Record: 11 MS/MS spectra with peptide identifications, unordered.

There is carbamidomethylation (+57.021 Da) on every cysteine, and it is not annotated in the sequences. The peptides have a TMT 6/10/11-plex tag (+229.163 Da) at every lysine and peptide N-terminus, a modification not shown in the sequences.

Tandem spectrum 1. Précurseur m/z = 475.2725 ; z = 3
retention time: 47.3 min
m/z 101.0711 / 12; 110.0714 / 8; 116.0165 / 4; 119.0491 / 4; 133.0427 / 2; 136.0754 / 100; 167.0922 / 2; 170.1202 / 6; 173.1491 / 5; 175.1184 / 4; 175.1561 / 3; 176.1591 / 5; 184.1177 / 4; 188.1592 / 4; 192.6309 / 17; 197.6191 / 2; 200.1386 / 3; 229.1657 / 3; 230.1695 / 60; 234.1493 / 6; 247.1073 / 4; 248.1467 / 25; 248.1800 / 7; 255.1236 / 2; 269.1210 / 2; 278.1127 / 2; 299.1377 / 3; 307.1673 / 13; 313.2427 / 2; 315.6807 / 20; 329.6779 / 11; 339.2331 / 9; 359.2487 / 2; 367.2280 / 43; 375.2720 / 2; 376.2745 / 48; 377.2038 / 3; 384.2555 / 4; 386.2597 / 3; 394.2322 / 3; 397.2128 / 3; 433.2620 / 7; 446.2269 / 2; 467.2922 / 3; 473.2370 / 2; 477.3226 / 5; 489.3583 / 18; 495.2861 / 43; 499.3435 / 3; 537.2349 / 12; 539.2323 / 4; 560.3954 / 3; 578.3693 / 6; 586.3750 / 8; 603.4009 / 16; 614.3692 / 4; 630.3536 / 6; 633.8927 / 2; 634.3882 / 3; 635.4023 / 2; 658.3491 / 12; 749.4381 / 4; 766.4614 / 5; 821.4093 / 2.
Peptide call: HQYYNLK
Match probability: 99%
Also possible: -
Fragment ions: 101.0711: Imm-Q, 110.0714: Imm-H, 136.0754: Imm-Y, 184.1177: b1^2, 230.1695: tag ion, 248.1467: b2^2, 278.1127: internal YN, 329.6779: b3^2, 339.2331: a1, 359.2487: y1-NH3, 367.2280: b1, 376.2745: y1, 467.2922: a2, 489.3583: y2, 495.2861: b2, 586.3750: y3-NH3, 603.4009: y3, 630.3536: a3, 658.3491: b3, 749.4381: y4-NH3, 766.4614: y4, 821.4093: b4

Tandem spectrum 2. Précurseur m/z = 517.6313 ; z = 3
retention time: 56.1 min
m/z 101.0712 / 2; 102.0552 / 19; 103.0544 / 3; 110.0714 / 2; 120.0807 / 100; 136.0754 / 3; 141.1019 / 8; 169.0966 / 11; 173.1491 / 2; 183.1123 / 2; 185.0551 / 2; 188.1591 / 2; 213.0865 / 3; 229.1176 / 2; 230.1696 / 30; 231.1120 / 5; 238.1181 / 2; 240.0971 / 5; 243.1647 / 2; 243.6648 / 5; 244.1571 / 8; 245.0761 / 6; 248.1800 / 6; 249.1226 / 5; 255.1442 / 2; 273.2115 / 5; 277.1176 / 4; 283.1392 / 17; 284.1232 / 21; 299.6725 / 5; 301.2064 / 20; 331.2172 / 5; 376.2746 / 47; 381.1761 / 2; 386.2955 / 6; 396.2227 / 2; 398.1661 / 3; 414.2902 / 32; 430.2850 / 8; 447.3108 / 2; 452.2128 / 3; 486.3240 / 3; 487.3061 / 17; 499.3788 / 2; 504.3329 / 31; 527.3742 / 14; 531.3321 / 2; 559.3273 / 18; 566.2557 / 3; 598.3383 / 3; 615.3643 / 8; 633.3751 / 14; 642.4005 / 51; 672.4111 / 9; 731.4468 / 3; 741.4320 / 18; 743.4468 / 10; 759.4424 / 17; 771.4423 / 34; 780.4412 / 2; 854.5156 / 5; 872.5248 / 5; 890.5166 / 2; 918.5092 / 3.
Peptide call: AIIDEFEQK
Match probability: 99%
Also possible: -
Fragment ions: 101.0712: Imm-Q, 102.0552: Imm-E, 120.0807: Imm-F, 229.1176: internal ID, 230.1696: tag ion, 244.1571: y2-NH3^2, 245.0761: internal DE, 249.1226: internal EF-CO, 273.2115: a1, 277.1176: internal EF, 301.2064: b1, 376.2746: y1, 386.2955: a2, 414.2902: b2, 486.3240: y2-H2O, 487.3061: y2-NH3, 499.3788: a3, 504.3329: y2, 527.3742: b3, 615.3643: y3-H2O, 633.3751: y3, 642.4005: b4, 743.4468: a5, 771.4423: b5, 780.4412: y4, 890.5166: a6, 918.5092: b6

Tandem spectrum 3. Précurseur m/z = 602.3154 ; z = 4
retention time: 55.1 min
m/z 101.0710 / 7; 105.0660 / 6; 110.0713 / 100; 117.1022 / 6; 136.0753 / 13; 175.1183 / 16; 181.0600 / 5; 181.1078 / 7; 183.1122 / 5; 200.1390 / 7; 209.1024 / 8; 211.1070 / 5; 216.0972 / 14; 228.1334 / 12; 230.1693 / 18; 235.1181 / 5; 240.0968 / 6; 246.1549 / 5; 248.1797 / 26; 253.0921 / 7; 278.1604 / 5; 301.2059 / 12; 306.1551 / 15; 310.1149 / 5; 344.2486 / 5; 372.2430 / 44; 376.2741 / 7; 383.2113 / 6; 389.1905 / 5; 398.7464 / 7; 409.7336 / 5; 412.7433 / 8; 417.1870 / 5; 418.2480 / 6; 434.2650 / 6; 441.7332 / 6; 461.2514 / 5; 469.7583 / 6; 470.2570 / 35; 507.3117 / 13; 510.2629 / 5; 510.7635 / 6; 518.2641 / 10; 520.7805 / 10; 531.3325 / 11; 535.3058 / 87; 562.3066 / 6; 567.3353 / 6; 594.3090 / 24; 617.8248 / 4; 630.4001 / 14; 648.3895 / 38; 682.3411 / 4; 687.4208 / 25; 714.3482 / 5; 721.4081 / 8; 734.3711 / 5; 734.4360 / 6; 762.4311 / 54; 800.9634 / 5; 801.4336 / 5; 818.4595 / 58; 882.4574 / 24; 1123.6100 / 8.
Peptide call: AAYLNLSQEPAHPAM(ox)ALHAR
Match probability: 99%
Also possible: -
Fragment ions: 101.0710: Imm-Q, 110.0713: Imm-H, 136.0753: Imm-Y, 175.1183: y1, 181.1078: internal AH-CO, 200.1390: internal LN-CO, 209.1024: internal AH, 216.0972: internal SQ, 228.1334: internal LN, 230.1693: tag ion, 235.1181: internal HP, 246.1549: y2, 301.2059: b1, 306.1551: internal PAH, 344.2486: a2, 372.2430: b2, 383.2113: y3, 409.7336: y8-CH4SO^2, 441.7332: y8^2, 507.3117: a3, 510.2629: y9^2, 510.7635: y9^2 13C, 535.3058: b3, 562.3066: y11-CH4SO^2, 567.3353: y5, 594.3090: y11^2, 648.3895: b4, 714.3482: y13-NH3^2, 721.4081: y7-CH4SO, 734.4360: a5, 762.4311: b5, 818.4595: y8-CH4SO, 882.4574: y8, 1123.6100: y11-CH4SO

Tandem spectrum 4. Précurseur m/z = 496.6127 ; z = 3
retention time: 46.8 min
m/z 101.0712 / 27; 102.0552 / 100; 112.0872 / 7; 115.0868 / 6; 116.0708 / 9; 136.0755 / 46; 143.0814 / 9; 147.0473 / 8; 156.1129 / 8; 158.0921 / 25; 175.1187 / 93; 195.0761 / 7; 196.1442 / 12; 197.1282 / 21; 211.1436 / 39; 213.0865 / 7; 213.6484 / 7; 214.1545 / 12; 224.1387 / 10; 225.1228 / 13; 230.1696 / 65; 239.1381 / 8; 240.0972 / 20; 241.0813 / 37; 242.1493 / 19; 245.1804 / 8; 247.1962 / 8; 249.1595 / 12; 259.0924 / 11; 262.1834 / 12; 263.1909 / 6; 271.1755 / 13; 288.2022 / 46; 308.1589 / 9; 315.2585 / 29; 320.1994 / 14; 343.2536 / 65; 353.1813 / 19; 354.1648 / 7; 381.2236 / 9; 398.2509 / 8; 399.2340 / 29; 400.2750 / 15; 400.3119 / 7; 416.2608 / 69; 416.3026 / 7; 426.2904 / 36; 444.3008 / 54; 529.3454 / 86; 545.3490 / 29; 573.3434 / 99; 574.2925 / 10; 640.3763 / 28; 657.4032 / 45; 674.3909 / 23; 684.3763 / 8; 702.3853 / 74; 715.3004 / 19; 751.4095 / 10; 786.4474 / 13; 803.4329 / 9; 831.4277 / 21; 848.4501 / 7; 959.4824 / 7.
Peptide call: ITEEEQLQLR
Match probability: 99%
Also possible: -
Fragment ions: 101.0712: Imm-Q, 102.0552: Imm-E, 112.0872: Imm-R-NH3, 158.0921: y1-NH3, 175.1187: y1, 214.1545: internal QL-CO, 230.1696: tag ion, 241.0813: internal EE-H2O, 242.1493: internal QL, 259.0924: internal EE, 271.1755: y2-NH3, 288.2022: y2, 315.2585: a1, 343.2536: b1, 398.2509: y3-H2O, 399.2340: y3-NH3, 416.2608: y3, 416.3026: a2, 426.2904: b2-H2O, 444.3008: b2, 529.3454: y4, 545.3490: a3, 573.3434: b3, 640.3763: y5-NH3, 657.4032: y5, 674.3909: a4, 684.3763: b4-H2O, 702.3853: b4, 786.4474: y6, 803.4329: a5, 831.4277: b5, 959.4824: b6

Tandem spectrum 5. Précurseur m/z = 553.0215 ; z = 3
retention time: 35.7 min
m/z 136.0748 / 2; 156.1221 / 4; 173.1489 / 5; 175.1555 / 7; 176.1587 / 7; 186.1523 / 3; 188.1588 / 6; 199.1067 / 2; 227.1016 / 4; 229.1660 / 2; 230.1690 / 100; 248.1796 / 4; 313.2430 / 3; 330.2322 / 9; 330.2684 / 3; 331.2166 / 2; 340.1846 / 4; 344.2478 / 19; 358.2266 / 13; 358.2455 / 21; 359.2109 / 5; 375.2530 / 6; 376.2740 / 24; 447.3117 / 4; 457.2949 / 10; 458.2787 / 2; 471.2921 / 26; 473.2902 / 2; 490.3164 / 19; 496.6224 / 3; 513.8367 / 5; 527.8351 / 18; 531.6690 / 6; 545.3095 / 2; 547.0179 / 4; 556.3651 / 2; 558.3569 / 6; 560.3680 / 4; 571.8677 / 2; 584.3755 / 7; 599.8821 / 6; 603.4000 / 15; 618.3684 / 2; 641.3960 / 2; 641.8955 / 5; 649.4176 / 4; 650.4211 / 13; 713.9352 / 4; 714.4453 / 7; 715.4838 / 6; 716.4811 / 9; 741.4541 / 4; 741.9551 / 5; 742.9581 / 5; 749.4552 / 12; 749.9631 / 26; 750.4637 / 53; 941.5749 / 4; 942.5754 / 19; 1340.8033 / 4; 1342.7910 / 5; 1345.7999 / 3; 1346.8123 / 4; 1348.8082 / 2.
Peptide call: QKPELLNK
Match probability: 99%
Also possible: -
Fragment ions: 230.1690: tag ion, 330.2322: a1, 340.1846: internal PEL, 358.2266: b1, 358.2455: b2^2, 376.2740: y1, 471.2921: b4^2, 473.2902: y2-NH3, 490.3164: y2, 527.8351: b5^2, 547.0179: prec-H2O^3, 584.3755: b6^2, 603.4000: y3, 641.3960: b7^2, 650.4211: y7^2, 715.4838: b2, 716.4811: y4, 941.5749: b4, 942.5754: y6

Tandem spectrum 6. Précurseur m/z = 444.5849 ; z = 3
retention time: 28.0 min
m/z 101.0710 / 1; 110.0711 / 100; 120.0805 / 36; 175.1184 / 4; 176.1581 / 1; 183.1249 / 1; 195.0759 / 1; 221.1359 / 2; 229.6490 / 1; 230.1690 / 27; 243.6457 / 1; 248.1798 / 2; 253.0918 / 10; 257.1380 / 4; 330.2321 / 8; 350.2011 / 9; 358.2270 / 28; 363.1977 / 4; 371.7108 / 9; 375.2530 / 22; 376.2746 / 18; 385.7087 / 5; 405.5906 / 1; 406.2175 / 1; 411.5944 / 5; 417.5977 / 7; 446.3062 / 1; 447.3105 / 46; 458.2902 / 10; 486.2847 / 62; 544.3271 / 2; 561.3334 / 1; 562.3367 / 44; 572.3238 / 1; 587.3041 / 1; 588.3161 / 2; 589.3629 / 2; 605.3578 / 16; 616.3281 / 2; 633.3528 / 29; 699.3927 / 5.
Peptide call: QQFHDAK
Match probability: 99%
Also possible: -
Fragment ions: 101.0710: Imm-Q, 110.0711: Imm-H, 120.0805: Imm-F, 230.1690: tag ion, 253.0918: internal HD, 330.2321: a1, 350.2011: y4^2, 358.2270: b1, 376.2746: y1, 385.7087: b4^2, 447.3105: y2, 458.2902: a2, 486.2847: b2, 544.3271: y3-H2O, 562.3367: y3, 605.3578: a3, 616.3281: b3-NH3, 633.3528: b3, 699.3927: y4

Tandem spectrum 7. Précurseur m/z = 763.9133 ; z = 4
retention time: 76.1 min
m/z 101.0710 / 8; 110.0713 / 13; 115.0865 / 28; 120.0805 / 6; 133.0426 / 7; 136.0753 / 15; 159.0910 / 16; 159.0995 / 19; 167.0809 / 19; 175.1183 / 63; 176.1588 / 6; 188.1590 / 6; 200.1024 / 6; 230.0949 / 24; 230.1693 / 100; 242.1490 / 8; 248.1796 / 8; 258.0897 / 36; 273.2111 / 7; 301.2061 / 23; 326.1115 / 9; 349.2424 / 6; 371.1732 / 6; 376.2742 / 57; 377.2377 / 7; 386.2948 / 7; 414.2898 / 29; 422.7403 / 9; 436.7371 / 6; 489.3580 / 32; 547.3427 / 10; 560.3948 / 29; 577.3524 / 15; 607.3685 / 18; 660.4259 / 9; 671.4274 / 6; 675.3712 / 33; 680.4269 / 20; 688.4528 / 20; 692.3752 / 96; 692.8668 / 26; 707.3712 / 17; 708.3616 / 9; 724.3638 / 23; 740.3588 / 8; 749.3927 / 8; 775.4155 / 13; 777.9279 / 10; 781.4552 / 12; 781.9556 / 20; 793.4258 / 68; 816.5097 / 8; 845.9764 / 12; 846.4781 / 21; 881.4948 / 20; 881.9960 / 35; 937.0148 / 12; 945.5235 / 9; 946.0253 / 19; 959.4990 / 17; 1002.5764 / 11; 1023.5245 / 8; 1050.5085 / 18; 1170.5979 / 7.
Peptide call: AIYDTPCIQAESDKWQQALK
Match probability: 99%
Also possible: -
Fragment ions: 101.0710: Imm-Q, 133.0426: Imm-C(cam), 136.0753: Imm-Y, 159.0910: Imm-W, 200.1024: internal QA, 230.0949: internal PC-CO, 230.1693: tag ion, 242.1490: internal IQ, 258.0897: internal PC, 273.2111: a1, 301.2061: b1, 371.1732: internal PCI, 376.2742: y1, 386.2948: a2, 414.2898: b2, 489.3580: y2, 560.3948: y3, 577.3524: b3, 671.4274: y4-NH3, 680.4269: y7^2, 688.4528: y4, 692.3752: b4, 775.4155: b5-H2O, 781.4552: y9^2, 781.9556: y9^2 13C, 793.4258: b5, 816.5097: y5, 845.9764: y10^2, 846.4781: y10^2 13C, 881.4948: y11^2, 881.9960: y11^2 13C, 937.0148: y12-NH3^2, 945.5235: y12^2, 946.0253: y12^2 13C, 1050.5085: b7

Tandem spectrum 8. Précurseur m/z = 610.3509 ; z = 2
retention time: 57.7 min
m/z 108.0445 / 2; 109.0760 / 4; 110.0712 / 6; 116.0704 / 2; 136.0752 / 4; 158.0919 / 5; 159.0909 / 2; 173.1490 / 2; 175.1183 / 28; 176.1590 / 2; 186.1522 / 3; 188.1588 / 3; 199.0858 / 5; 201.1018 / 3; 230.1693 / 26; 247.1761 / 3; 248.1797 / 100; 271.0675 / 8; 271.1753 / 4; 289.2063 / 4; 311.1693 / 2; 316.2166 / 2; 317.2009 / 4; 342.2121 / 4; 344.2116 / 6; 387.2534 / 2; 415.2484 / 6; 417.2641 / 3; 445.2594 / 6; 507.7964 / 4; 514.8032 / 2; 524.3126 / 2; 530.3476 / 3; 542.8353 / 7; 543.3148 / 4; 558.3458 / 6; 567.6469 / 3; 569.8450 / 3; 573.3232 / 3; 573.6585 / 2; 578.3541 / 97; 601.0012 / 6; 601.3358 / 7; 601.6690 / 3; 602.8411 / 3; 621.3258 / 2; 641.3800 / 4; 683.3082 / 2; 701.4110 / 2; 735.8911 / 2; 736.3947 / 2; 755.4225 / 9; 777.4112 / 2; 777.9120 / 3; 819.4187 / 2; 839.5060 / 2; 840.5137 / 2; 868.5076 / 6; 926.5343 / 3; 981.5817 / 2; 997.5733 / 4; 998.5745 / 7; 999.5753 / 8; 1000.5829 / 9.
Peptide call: SQLM(ox)NLIR
Match probability: 90%
Also possible: -
Fragment ions: 158.0919: y1-NH3, 175.1183: y1, 230.1693: tag ion, 271.1753: y2-NH3, 289.2063: a1, 317.2009: b1, 417.2641: a2, 445.2594: b2, 530.3476: a3, 558.3458: b3, 578.3541: prec-CH4SO^2, 641.3800: b4-CH4SO, 755.4225: b5-CH4SO, 819.4187: b5, 839.5060: y7-CH4SO, 868.5076: b6-CH4SO

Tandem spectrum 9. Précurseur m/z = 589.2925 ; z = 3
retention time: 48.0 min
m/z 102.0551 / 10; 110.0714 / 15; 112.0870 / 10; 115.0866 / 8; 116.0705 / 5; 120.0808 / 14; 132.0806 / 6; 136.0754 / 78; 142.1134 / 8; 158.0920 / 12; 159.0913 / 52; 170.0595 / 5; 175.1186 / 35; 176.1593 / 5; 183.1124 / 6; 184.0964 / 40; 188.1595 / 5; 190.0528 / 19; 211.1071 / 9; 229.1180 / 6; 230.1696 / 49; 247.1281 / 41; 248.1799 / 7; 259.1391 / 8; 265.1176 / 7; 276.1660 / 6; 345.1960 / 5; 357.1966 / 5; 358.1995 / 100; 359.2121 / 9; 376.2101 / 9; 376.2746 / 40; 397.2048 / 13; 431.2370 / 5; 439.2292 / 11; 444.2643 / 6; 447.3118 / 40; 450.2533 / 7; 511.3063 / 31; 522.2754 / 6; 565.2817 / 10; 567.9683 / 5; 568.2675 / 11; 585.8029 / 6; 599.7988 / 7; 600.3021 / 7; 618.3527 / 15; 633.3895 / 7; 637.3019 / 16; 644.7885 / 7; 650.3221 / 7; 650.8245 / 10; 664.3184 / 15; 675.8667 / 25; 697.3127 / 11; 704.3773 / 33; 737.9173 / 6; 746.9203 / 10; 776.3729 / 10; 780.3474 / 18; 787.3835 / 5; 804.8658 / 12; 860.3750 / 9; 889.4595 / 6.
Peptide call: EYDRLYEEYTR
Match probability: 90%
Also possible: -
Fragment ions: 102.0551: Imm-E, 112.0870: Imm-R-NH3, 136.0754: Imm-Y, 158.0920: y1-NH3, 175.1186: y1, 230.1696: tag ion, 259.1391: y2-NH3, 276.1660: y2, 359.2121: b1, 397.2048: b4^2, 439.2292: y3, 522.2754: b2, 565.2817: y8^2, 568.2675: y4, 599.7988: b7^2, 600.3021: b7^2 13C, 637.3019: b3, 664.3184: b8^2, 697.3127: y5, 776.3729: b4-NH3, 860.3750: y6, 889.4595: b5-NH3

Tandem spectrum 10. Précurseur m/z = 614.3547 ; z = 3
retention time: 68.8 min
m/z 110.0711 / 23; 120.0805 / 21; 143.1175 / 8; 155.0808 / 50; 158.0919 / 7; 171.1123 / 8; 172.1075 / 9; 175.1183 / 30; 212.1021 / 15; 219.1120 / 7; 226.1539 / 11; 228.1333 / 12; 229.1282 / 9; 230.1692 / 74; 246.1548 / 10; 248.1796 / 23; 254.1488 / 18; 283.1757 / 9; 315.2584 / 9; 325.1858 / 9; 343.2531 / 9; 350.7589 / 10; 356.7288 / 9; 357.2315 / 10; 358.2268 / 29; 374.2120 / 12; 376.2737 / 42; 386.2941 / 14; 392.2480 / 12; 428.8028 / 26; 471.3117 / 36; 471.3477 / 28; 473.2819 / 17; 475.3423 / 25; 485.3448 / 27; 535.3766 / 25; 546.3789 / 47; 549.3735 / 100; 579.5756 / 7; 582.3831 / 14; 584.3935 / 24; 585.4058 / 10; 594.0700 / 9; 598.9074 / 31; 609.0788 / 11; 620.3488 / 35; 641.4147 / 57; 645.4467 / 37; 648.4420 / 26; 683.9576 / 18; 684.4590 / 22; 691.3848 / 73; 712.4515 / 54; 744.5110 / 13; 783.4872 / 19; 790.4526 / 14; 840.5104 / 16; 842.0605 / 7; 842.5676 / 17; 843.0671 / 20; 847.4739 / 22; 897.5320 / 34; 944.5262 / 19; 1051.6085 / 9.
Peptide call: QLLGAAGGPGVAFVQAR
Match probability: 99%
Also possible: -
Fragment ions: 120.0805: Imm-F, 158.0919: y1-NH3, 175.1183: y1, 212.1021: internal GGP, 228.1333: internal GVA, 229.1282: y2-NH3, 230.1692: tag ion, 246.1548: y2, 254.1488: internal PGV, 325.1858: internal PGVA, 358.2268: b1, 374.2120: y3, 471.3117: b2, 473.2819: y4, 584.3935: b3, 620.3488: y5, 641.4147: b4, 684.4590: a5, 691.3848: y6, 712.4515: b5, 783.4872: b6, 790.4526: y7, 840.5104: b7, 847.4739: y8, 897.5320: b8, 944.5262: y9, 1051.6085: b10

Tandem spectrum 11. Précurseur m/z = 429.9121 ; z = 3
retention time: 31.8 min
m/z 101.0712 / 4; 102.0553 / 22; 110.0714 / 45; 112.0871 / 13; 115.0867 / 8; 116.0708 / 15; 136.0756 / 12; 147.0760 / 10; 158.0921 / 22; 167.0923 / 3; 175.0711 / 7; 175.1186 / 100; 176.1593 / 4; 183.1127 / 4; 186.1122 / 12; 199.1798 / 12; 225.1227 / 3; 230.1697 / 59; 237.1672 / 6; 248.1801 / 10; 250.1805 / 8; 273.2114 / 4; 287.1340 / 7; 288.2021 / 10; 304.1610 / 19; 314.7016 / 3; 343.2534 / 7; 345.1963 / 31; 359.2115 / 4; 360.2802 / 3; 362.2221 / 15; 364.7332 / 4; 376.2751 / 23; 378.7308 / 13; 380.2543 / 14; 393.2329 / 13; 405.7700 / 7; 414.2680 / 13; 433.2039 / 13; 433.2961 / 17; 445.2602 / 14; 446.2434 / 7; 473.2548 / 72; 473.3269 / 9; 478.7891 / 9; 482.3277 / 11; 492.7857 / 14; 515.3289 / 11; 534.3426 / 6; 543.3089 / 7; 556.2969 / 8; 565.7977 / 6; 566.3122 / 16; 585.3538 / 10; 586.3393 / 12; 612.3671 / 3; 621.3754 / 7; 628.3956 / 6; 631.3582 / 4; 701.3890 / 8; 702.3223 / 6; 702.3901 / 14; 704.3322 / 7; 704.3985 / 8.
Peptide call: LREQVEER
Match probability: 99%
Also possible: -
Fragment ions: 101.0712: Imm-Q, 102.0553: Imm-E, 112.0871: Imm-R-NH3, 158.0921: y1-NH3, 175.1186: y1, 230.1697: tag ion, 250.1805: b2^2, 287.1340: y2-NH3, 304.1610: y2, 314.7016: b3^2, 343.2534: b1, 378.7308: b4^2, 433.2039: y3, 482.3277: b2-NH3, 492.7857: b6^2, 628.3956: b3

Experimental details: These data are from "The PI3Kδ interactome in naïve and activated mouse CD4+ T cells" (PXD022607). organism=Mus musculus. The sample: material: CD4+ T cell blasts; extract: streptavidin affinity purification; mixed: p110δ-AviTag vs control pull-down, unstimulated vs TCR-stimulated. The protease used was trypsin. Data were collected with HCD fragmentation on Q Exactive Plus.